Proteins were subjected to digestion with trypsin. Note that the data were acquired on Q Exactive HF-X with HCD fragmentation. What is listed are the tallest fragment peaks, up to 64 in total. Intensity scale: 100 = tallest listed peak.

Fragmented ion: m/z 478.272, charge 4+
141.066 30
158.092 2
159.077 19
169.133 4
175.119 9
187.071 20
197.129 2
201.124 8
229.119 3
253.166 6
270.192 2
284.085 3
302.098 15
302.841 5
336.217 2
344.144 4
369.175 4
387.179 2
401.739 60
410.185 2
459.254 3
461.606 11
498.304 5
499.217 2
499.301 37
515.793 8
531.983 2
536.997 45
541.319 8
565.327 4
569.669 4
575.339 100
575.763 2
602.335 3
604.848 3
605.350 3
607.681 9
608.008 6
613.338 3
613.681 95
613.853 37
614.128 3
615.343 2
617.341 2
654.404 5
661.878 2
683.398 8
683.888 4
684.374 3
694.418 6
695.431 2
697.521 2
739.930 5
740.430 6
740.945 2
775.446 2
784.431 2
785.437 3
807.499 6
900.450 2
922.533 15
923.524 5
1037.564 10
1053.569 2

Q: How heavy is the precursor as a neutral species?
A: Neutral mass: 1909.059 Da; formula: (m/z − 1.00728) × 4.

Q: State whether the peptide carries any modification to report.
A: Negative.

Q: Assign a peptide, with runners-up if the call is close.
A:
1) ADDLLRPVLDMLRGVAR - 99%

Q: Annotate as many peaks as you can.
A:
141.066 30 unknown
158.092 2 y1-NH3
159.077 19 a2
169.133 4 internal-PV-CO
175.119 9 y1
187.071 20 b2
197.129 2 internal-PV
201.124 8 internal-DL-CO
229.119 3 internal-DL
253.166 6 unknown
270.192 2 internal-LR
284.085 3 b3-H2O
302.098 15 b3
302.841 5 unknown
336.217 2 y6++
344.144 4 internal-DDL
369.175 4 unknown
387.179 2 unknown
401.739 60 y7++
410.185 2 unknown
459.254 3 y8++
461.606 11 y12+++
498.304 5 internal-DLLR
499.217 2 unknown
499.301 37 y13+++
515.793 8 y9++
531.983 2 unknown
536.997 45 y14+++
541.319 8 y5-NH3
565.327 4 y10++
569.669 4 unknown
575.339 100 y15+++
575.763 2 unknown
602.335 3 unknown
604.848 3 y11-H2O++
605.350 3 y11-H2O++ isotope
607.681 9 unknown
608.008 6 unknown
613.338 3 unknown
613.681 95 y16+++
613.853 37 y11++
614.128 3 unknown
615.343 2 unknown
617.341 2 unknown
654.404 5 y6-NH3
661.878 2 unknown
683.398 8 y12-NH3++
683.888 4 unknown
684.374 3 b6
694.418 6 unknown
695.431 2 unknown
697.521 2 unknown
739.930 5 y13-NH3++
740.430 6 y13-NH3++ isotope
740.945 2 unknown
775.446 2 unknown
784.431 2 unknown
785.437 3 unknown
807.499 6 unknown
900.450 2 unknown
922.533 15 unknown
923.524 5 unknown
1037.564 10 unknown
1053.569 2 unknown

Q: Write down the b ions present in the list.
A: b2, b3 and b6.

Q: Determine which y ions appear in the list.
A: y1, y6, y7, y8, y9, y10, y11, y12, y13, y14, y15 and y16.

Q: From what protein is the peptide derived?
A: A-kinase anchoring protein 17A (Akap17a, A0AAA9WW07), residues 526 to 542.